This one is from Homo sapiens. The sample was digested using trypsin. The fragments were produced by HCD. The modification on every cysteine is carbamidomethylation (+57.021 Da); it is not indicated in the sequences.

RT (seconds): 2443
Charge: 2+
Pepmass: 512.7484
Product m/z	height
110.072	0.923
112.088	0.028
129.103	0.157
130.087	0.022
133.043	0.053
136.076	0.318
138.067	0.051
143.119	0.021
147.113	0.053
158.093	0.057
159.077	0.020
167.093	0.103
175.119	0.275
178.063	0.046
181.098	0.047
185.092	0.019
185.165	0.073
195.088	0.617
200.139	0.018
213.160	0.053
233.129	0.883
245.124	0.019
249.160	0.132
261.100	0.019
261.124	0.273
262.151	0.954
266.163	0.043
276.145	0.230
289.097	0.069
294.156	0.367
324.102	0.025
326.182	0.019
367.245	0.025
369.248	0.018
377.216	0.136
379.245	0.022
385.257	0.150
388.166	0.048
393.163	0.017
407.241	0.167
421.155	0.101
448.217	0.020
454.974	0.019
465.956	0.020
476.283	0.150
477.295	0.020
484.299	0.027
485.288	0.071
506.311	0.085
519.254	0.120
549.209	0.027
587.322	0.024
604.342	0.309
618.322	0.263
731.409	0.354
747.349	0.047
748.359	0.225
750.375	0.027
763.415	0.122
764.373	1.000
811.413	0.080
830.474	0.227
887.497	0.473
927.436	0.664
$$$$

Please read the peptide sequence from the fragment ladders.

The precursor is at m/z 512.7484, its charge is 2+, and its neutral mass is 1023.482 Da.

We read the y series from the C-terminus, starting from water plus a proton (19.018):
y1 175.119: +156.101 = R
y3 377.216: +202.097 = a gap (could be A + M, or T + T, in either order)
y4 476.283: +99.067 = V
y5 604.342: +128.059 = Q
y6 764.373: +160.031 = C(+57.02)
y7 927.436: +163.063 = Y
What remains between the final y ion and the whole peptide (MH+)? 97.05 = P

The b series goes from the N-terminus, and its starting value is a proton (1.007):
b2 261.124: +260.117 = a gap (could be L/I + M(+15.99), or P + Y, in either order)
b3 421.155: +160.031 = C(+57.02)
b4 549.209: +128.054 = Q

That gives PYCQV<202.097>R; these steps do not settle the rest.

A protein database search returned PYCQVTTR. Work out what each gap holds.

- TT: calculated 202.095, observed 202.097
Whole peptide: calculated 1023.481 Da, measured 1023.482.

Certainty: confident, 99%
Peak identities: {"y6": 764.373, "a2": 233.129, "y7": 927.436, "Y immonium": 136.076, "y5": 604.342, "y1": 175.119, "b2": 261.124, "y4": 476.283, "y3": 377.216, "b3": 421.155, "internal-CQ": 289.097, "y1-17": 158.093, "C(cam) immonium": 133.043, "internal-CQV": 388.166, "y6-17": 747.349, "R-17 immonium": 112.088, "b4": 549.209, "internal-YC": 324.102, "internal-CQ-28": 261.100, "a3": 393.163}